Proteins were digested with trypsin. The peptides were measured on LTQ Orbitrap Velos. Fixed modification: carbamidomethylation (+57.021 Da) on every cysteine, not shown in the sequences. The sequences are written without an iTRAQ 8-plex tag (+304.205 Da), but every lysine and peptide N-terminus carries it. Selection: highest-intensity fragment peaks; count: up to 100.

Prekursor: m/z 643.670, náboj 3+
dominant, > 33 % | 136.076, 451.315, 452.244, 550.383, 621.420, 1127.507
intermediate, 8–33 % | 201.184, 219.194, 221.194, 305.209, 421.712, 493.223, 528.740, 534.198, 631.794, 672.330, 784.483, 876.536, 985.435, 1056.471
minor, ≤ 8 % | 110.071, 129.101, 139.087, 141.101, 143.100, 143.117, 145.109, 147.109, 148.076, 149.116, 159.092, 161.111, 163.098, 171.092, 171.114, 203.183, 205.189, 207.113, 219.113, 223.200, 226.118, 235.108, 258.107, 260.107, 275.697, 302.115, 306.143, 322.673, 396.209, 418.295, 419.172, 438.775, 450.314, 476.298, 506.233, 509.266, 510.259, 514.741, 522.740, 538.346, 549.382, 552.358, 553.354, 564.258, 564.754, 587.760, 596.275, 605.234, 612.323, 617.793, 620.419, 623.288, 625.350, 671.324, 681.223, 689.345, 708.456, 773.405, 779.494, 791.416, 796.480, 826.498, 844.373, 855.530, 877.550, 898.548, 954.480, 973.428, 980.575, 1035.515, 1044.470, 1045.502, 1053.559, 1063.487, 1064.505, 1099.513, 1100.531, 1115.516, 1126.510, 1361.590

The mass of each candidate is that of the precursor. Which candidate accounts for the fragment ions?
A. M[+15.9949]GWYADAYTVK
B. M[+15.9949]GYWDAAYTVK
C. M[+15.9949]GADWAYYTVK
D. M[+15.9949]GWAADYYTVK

Option B. Tally of matched b and y ions: 7 for A, 9 for B, 6 for C and 6 for D.

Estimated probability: 99%
Annotation: 451.315: y1, 550.383: y2, 275.697: y2++, 452.244: b1, 509.266: b2, 672.330: b3, 973.428: b5, 1044.470: b6, 1115.516: b7, 796.480: y4-H2O, 1361.590: b9-H2O, 258.107: DAA internal, 306.143: AAY internal, 136.076: immonium Y, 159.092: immonium W, 305.209: intact tag